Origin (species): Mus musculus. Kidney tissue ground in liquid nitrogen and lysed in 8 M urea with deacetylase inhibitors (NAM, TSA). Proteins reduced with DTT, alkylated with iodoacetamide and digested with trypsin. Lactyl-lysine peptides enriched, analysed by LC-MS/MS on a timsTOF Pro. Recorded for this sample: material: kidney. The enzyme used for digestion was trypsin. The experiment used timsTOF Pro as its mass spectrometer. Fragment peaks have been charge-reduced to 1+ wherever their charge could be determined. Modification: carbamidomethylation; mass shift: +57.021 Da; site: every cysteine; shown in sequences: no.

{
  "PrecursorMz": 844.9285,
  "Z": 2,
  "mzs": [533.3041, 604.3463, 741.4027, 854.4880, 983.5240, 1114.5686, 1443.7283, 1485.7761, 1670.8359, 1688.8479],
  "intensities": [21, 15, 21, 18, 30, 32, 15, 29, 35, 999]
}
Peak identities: y5 (533.3041); y6 (604.3463); y7 (741.4027); y8 (854.4880); y9 (983.5240); y10 (1114.5686); prec (1688.8479)
Top hit: MAASK[hydroxyisobutyryl]MELHALSTGR
Certainty: 0.30
Could also be: none found
Observed mass: 1687.842 Da